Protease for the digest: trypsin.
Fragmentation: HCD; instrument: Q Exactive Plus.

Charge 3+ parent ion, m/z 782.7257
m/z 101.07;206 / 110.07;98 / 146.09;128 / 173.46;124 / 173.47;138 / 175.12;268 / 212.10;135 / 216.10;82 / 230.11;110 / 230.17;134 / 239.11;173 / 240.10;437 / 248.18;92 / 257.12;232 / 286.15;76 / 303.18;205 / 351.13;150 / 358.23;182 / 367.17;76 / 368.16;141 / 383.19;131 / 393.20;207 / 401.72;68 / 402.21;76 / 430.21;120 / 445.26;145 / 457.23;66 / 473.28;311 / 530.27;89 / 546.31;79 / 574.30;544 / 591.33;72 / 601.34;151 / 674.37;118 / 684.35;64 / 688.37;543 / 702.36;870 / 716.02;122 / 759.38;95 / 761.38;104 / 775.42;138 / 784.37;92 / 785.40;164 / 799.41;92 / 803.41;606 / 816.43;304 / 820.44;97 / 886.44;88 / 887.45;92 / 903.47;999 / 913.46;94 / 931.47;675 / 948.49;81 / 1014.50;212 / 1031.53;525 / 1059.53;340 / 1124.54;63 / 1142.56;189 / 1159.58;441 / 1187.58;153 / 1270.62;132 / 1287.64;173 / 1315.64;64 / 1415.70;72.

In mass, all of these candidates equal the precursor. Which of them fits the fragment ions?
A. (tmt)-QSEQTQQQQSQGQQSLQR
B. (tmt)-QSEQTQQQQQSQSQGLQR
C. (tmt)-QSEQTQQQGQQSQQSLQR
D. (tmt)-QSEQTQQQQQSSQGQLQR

Chosen: B ((tmt)-QSEQTQQQQQSQSQGLQR). Totals of matched b and y ions: 16 for A, 20 for B, 13 for C and 18 for D.

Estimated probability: 99%
Assignments:
| m/z | ion |
|---|---|
| 101.07 | immonium Q |
| 175.12 | y(1) |
| 212.10 | int(QT-H2O) |
| 216.10 | int(QS) |
| 230.11 | int(QT) |
| 230.17 | whole tag |
| 257.12 | int(QQ) |
| 286.15 | y(2)-NH3 |
| 303.18 | y(2) |
| 358.23 | b(1) |
| 445.26 | b(2) |
| 473.28 | y(4) |
| 546.31 | a(3) |
| 574.30 | b(3) |
| 601.34 | y(5) |
| 674.37 | a(4) |
| 684.35 | b(4)-H2O |
| 688.37 | y(6) |
| 702.36 | b(4) |
| 775.42 | a(5) |
| 785.40 | b(5)-H2O |
| 799.41 | y(7)-NH3 |
| 803.41 | b(5) |
| 816.43 | y(7) |
| 886.44 | y(8)-NH3 |
| 887.45 | y(8)-NH3 13C |
| 903.47 | y(8) |
| 913.46 | b(6)-H2O |
| 931.47 | b(6) |
| 1014.50 | y(9)-NH3 |
| 1031.53 | y(9) |
| 1059.53 | b(7) |
| 1142.56 | y(10)-NH3 |
| 1159.58 | y(10) |
| 1187.58 | b(8) |
| 1270.62 | y(11)-NH3 |
| 1287.64 | y(11) |
| 1315.64 | b(9) |
| 1415.70 | y(12) |